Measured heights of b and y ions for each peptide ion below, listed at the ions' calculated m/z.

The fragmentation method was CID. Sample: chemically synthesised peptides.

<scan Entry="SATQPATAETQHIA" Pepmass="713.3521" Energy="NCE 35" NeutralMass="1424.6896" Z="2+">
<data>
  <pt x="260.124" i="2" label="b3"/>
  <pt x="340.198" i="2" label="y3"/>
  <pt x="388.183" i="6" label="b4"/>
  <pt x="468.257" i="2" label="y4"/>
  <pt x="519.764" i="9" label="y10^2"/>
  <pt x="556.273" i="4" label="b6"/>
  <pt x="569.304" i="9" label="y5"/>
  <pt x="583.794" i="9" label="y11^2"/>
  <pt x="612.286" i="7" label="b12^2"/>
  <pt x="634.318" i="15" label="y12^2"/>
  <pt x="657.320" i="5" label="b7"/>
  <pt x="668.828" i="24" label="b13^2"/>
  <pt x="669.836" i="12" label="y13^2"/>
  <pt x="698.347" i="9" label="y6"/>
  <pt x="728.357" i="2" label="b8"/>
  <pt x="769.384" i="12" label="y7"/>
  <pt x="857.400" i="6" label="b9"/>
  <pt x="870.432" i="10" label="y8"/>
  <pt x="941.469" i="4" label="y9"/>
  <pt x="958.448" i="1" label="b10"/>
  <pt x="1038.521" i="100" label="y10"/>
  <pt x="1086.506" i="2" label="b11"/>
  <pt x="1166.580" i="2" label="y11"/>
</data>
</scan>

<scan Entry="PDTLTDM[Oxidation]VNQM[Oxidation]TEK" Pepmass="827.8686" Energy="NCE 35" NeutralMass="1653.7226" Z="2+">
<data>
  <pt x="276.155" i="3" label="y2"/>
  <pt x="314.135" i="20" label="b3"/>
  <pt x="377.203" i="13" label="y3"/>
  <pt x="427.219" i="14" label="b4"/>
  <pt x="506.726" i="1" label="y8^2"/>
  <pt x="524.238" i="23" label="y4"/>
  <pt x="528.266" i="13" label="b5"/>
  <pt x="564.239" i="10" label="y9^2"/>
  <pt x="614.763" i="9" label="y10^2"/>
  <pt x="643.293" i="57" label="b6"/>
  <pt x="652.297" i="20" label="y5"/>
  <pt x="671.305" i="6" label="y11^2"/>
  <pt x="721.829" i="18" label="y12^2"/>
  <pt x="766.340" i="100" label="y6"/>
  <pt x="779.342" i="10" label="y13^2"/>
  <pt x="790.329" i="12" label="b7"/>
  <pt x="865.408" i="37" label="y7"/>
  <pt x="889.397" i="27" label="b8"/>
  <pt x="1003.440" i="14" label="b9"/>
  <pt x="1012.444" i="78" label="y8"/>
  <pt x="1127.471" i="72" label="y9"/>
  <pt x="1131.499" i="13" label="b10"/>
  <pt x="1228.518" i="80" label="y10"/>
  <pt x="1278.534" i="10" label="b11"/>
  <pt x="1341.603" i="16" label="y11"/>
  <pt x="1379.582" i="6" label="b12"/>
  <pt x="1442.650" i="7" label="y12"/>
  <pt x="1508.624" i="12" label="b13"/>
  <pt x="1557.677" i="2" label="y13"/>
</data>
</scan>

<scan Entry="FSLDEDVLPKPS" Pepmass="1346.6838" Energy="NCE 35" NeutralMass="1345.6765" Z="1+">
<data>
  <pt x="428.250" i="62" label="y4"/>
  <pt x="463.219" i="6" label="b4"/>
  <pt x="541.334" i="39" label="y5"/>
  <pt x="592.261" i="8" label="b5"/>
  <pt x="640.403" i="57" label="y6"/>
  <pt x="707.288" i="12" label="b6"/>
  <pt x="755.430" i="26" label="y7"/>
  <pt x="806.357" i="49" label="b7"/>
  <pt x="884.472" i="61" label="y8"/>
  <pt x="919.441" i="100" label="b8"/>
  <pt x="999.499" i="13" label="y9"/>
  <pt x="1016.494" i="4" label="b9"/>
  <pt x="1112.583" i="16" label="y10"/>
  <pt x="1144.589" i="18" label="b10"/>
  <pt x="1199.615" i="3" label="y11"/>
  <pt x="1241.641" i="28" label="b11"/>
</data>
</scan>

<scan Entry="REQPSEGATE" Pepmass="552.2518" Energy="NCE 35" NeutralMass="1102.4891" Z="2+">
<data>
  <pt x="249.108" i="73" label="y2"/>
  <pt x="286.151" i="3" label="b2"/>
  <pt x="320.145" i="3" label="y3"/>
  <pt x="377.167" i="15" label="y4"/>
  <pt x="414.210" i="79" label="b3"/>
  <pt x="428.201" i="15" label="b8^2"/>
  <pt x="478.725" i="76" label="b9^2"/>
  <pt x="506.209" i="9" label="y5"/>
  <pt x="593.241" i="6" label="y6"/>
  <pt x="598.294" i="9" label="b5"/>
  <pt x="690.294" i="52" label="y7"/>
  <pt x="727.337" i="21" label="b6"/>
  <pt x="784.358" i="9" label="b7"/>
  <pt x="818.353" i="3" label="y8"/>
  <pt x="855.396" i="100" label="b8"/>
  <pt x="956.443" i="58" label="b9"/>
</data>
</scan>

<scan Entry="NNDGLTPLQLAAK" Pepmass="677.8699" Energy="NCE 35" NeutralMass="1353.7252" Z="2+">
<data>
  <pt x="218.150" i="2" label="y2"/>
  <pt x="229.093" i="6" label="b2"/>
  <pt x="289.187" i="3" label="y3"/>
  <pt x="344.120" i="6" label="b3"/>
  <pt x="401.142" i="5" label="b4"/>
  <pt x="402.271" i="5" label="y4"/>
  <pt x="514.226" i="23" label="b5"/>
  <pt x="530.330" i="4" label="y5"/>
  <pt x="615.273" i="20" label="b6"/>
  <pt x="620.848" i="3" label="y12^2"/>
  <pt x="643.414" i="2" label="y6"/>
  <pt x="740.466" i="91" label="y7"/>
  <pt x="825.410" i="1" label="b8"/>
  <pt x="841.514" i="100" label="y8"/>
  <pt x="953.469" i="2" label="b9"/>
  <pt x="954.598" i="9" label="y9"/>
  <pt x="1011.620" i="23" label="y10"/>
  <pt x="1066.553" i="3" label="b10"/>
  <pt x="1126.647" i="18" label="y11"/>
  <pt x="1137.590" i="3" label="b11"/>
  <pt x="1208.627" i="3" label="b12"/>
</data>
</scan>

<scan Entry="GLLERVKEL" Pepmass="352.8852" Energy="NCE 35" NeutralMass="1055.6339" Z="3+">
<data>
  <pt x="171.113" i="8" label="b2"/>
  <pt x="334.708" i="1" label="b6^2"/>
  <pt x="387.229" i="6" label="y6^2"/>
  <pt x="443.771" i="100" label="y7^2"/>
</data>
</scan>

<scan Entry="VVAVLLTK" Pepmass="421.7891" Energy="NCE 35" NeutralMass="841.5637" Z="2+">
<data>
  <pt x="147.113" i="1" label="y1"/>
  <pt x="199.144" i="30" label="b2"/>
  <pt x="248.160" i="2" label="y2"/>
  <pt x="270.181" i="3" label="b3"/>
  <pt x="287.202" i="3" label="y5^2"/>
  <pt x="361.245" i="2" label="y3"/>
  <pt x="369.250" i="2" label="b4"/>
  <pt x="474.329" i="4" label="y4"/>
  <pt x="482.334" i="1" label="b5"/>
  <pt x="573.397" i="6" label="y5"/>
  <pt x="595.418" i="2" label="b6"/>
  <pt x="644.434" i="100" label="y6"/>
  <pt x="696.465" i="1" label="b7"/>
  <pt x="743.503" i="3" label="y7"/>
</data>
</scan>

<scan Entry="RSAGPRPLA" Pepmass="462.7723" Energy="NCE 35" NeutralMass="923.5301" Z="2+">
<data>
  <pt x="203.139" i="4" label="y2"/>
  <pt x="244.140" i="4" label="b2"/>
  <pt x="300.192" i="33" label="y3"/>
  <pt x="305.687" i="6" label="y6^2"/>
  <pt x="313.180" i="100" label="b6^2"/>
  <pt x="315.178" i="8" label="b3"/>
  <pt x="361.706" i="10" label="b7^2"/>
  <pt x="372.199" i="29" label="b4"/>
  <pt x="418.248" i="40" label="b8^2"/>
  <pt x="469.252" i="6" label="b5"/>
  <pt x="553.346" i="10" label="y5"/>
  <pt x="610.367" i="17" label="y6"/>
  <pt x="625.353" i="17" label="b6"/>
  <pt x="681.404" i="25" label="y7"/>
  <pt x="768.436" i="50" label="y8"/>
</data>
</scan>

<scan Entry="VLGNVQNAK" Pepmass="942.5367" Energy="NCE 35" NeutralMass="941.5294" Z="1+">
<data>
  <pt x="332.193" i="13" label="y3"/>
  <pt x="384.224" i="18" label="b4"/>
  <pt x="460.251" i="34" label="y4"/>
  <pt x="483.293" i="19" label="b5"/>
  <pt x="559.320" i="23" label="y5"/>
  <pt x="611.351" i="11" label="b6"/>
  <pt x="673.363" i="15" label="y6"/>
  <pt x="725.394" i="19" label="b7"/>
  <pt x="730.384" i="100" label="y7"/>
  <pt x="796.431" i="41" label="b8"/>
  <pt x="843.468" i="16" label="y8"/>
</data>
</scan>

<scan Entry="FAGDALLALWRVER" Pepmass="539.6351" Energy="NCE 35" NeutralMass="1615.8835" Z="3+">
<data>
  <pt x="219.113" i="7" label="b2"/>
  <pt x="391.161" i="2" label="b4"/>
  <pt x="465.269" i="2" label="y7^2"/>
  <pt x="521.811" i="5" label="y8^2"/>
  <pt x="578.353" i="6" label="y9^2"/>
  <pt x="613.872" i="8" label="y10^2"/>
  <pt x="671.385" i="4" label="y11^2"/>
  <pt x="699.896" i="100" label="y12^2"/>
  <pt x="735.415" i="16" label="y13^2"/>
  <pt x="759.404" i="5" label="b8"/>
</data>
</scan>

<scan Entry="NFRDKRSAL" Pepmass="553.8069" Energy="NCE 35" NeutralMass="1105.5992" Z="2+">
<data>
  <pt x="262.119" i="2" label="b2"/>
  <pt x="409.225" i="9" label="b6^2"/>
  <pt x="418.220" i="7" label="b3"/>
  <pt x="423.251" i="6" label="y7^2"/>
  <pt x="446.272" i="6" label="y4"/>
  <pt x="452.741" i="3" label="b7^2"/>
  <pt x="488.260" i="22" label="b8^2"/>
  <pt x="496.785" i="6" label="y8^2"/>
  <pt x="533.247" i="100" label="b4"/>
  <pt x="574.367" i="94" label="y5"/>
  <pt x="661.342" i="3" label="b5"/>
  <pt x="689.394" i="7" label="y6"/>
  <pt x="975.512" i="1" label="b8"/>
</data>
</scan>

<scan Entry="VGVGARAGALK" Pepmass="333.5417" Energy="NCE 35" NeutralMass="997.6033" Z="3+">
<data>
  <pt x="147.113" i="2" label="y1"/>
  <pt x="157.097" i="6" label="b2"/>
  <pt x="256.166" i="3" label="b3"/>
  <pt x="313.187" i="1" label="b4"/>
  <pt x="343.719" i="1" label="y7^2"/>
  <pt x="372.230" i="25" label="y8^2"/>
  <pt x="421.764" i="45" label="y9^2"/>
  <pt x="426.756" i="2" label="b10^2"/>
  <pt x="450.275" i="100" label="y10^2"/>
</data>
</scan>